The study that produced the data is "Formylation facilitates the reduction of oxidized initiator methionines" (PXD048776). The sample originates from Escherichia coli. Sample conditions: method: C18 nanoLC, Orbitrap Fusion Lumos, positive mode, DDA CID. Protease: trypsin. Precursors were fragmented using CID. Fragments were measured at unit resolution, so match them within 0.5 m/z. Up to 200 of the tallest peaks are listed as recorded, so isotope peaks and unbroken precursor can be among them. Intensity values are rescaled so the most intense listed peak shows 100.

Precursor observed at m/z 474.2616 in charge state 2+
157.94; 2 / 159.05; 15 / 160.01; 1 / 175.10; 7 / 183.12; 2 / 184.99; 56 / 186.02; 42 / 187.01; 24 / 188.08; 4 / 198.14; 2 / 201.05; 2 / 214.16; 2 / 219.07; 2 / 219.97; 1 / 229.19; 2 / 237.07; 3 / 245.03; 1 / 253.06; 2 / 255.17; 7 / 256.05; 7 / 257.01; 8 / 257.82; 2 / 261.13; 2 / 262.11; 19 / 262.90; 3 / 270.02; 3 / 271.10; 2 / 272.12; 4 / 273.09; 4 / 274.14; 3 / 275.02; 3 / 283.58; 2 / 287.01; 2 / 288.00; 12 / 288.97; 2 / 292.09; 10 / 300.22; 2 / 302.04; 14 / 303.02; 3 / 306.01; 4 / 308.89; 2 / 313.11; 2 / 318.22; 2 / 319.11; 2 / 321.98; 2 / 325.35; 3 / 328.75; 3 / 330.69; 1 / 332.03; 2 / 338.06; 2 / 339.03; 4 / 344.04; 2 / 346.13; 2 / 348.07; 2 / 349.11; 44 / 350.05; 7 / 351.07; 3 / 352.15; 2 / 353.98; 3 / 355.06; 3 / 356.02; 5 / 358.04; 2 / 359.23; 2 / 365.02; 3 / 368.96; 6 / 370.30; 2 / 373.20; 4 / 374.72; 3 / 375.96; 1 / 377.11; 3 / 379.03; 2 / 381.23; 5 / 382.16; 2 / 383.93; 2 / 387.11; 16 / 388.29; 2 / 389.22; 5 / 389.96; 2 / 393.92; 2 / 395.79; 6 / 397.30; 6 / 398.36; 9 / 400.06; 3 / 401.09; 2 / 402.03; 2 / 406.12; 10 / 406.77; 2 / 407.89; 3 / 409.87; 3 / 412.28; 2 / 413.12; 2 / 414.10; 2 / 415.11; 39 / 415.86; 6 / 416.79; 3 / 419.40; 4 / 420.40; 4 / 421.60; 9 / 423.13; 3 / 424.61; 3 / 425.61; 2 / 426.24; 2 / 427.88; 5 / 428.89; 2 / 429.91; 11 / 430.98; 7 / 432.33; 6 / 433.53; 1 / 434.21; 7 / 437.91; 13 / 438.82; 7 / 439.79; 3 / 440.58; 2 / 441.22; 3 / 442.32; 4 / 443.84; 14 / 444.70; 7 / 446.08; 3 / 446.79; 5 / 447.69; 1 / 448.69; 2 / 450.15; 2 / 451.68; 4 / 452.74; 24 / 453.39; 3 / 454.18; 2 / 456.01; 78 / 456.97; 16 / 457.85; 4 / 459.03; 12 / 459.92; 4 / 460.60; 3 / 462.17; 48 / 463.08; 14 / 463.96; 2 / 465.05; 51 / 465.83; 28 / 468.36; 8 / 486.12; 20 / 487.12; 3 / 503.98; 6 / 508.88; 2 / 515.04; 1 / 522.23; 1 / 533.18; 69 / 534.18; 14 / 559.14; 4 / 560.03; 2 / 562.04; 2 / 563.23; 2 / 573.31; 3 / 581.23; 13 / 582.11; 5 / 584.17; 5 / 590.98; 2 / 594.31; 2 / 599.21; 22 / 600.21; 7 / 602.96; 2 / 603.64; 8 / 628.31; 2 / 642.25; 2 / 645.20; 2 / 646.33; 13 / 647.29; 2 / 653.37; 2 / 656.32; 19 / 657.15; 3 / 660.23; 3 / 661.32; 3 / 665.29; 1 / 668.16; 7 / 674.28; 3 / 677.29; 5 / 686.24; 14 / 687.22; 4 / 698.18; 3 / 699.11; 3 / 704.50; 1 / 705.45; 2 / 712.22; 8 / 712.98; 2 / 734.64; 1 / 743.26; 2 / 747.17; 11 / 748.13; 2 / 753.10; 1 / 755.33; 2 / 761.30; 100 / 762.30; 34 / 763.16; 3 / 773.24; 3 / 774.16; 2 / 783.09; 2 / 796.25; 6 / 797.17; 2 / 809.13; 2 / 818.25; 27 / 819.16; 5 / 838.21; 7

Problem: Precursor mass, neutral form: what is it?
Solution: 946.509 Da, which is the difference m/z − 1.00728 multiplied by 2.

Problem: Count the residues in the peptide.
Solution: Peptide length = 9 residues.

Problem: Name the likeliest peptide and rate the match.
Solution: SVDIALSSR
Assignment confidence: 99%

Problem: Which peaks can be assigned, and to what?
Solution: a2 = 159.05; y1 = 175.10; b2 = 187.01; y2 = 262.11; b3 = 302.04; y3 = 349.11; y3 13C = 350.05; a4 = 387.11; b4 = 415.11; y4 = 462.17; y4 13C = 463.08; p-H2O^2 = 465.05; b5 = 486.12; b5 13C = 487.12; y5 = 533.18; y5 13C = 534.18; b6-H2O = 581.23; b6-H2O 13C = 582.11; b6 = 599.21; b6 13C = 600.21; y6-H2O = 628.31; y6 = 646.33; y6 13C = 647.29; b7 = 686.24; b7 13C = 687.22; y7-H2O = 743.26; y7 = 761.30; y7 13C = 762.30; b8 = 773.24; b8 13C = 774.16

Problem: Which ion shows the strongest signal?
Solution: The m/z 761.30 peak is y7, meaning the last 7 residues (DIALSSR), charge 1+.